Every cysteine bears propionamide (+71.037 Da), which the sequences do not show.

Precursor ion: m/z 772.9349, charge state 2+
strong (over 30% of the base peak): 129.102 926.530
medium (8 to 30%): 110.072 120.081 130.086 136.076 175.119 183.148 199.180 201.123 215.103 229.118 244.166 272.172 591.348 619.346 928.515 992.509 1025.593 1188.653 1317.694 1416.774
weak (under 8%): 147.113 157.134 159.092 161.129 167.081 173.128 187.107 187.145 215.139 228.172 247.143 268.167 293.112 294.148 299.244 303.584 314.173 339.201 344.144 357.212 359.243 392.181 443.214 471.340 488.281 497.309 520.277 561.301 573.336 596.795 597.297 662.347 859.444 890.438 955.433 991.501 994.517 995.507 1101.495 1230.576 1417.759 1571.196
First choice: KVEYVPLVEEALR
Estimated probability: 99%
Next best: -
Modified residues: none
Calculated mass: 1543.8610 Da
Mass error: -3.7 ppm
Bond coverage: 8 of 12
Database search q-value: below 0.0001
Source protein: Acyl-CoA synthetase short-chain family member 3, mitochondrial (ACSS3, A7MB45)
Protein's organism: Bos taurus
Neutral mass: 1543.855 Da
Order not fixed by the main ion series: P6-E9, A11-L12
Marked peaks:
175.119	y1
359.243	y3
488.281	y4
926.530	y8
1025.593	y9
1188.653	y10
1317.694	y11
1416.774	y12
228.172	b2
357.212	b3
520.277	b4
619.346	b5
339.201	b3-H2O
591.348	a5
201.123	internal VE-CO
229.118	internal VE
293.112	internal EY
314.173	internal EAL
392.181	internal VEY
443.214	internal EEAL
136.076	imm Y

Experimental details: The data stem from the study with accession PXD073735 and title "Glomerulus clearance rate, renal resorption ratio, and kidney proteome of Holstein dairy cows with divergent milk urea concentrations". Origin (species): Bos taurus. Sample conditions: strain: German Holstein; material: kidney cortex and medulla; medium: total mixed ration, 15% crude protein. The peptides result from digestion with trypsin. Instrument of acquisition: Q Exactive HF.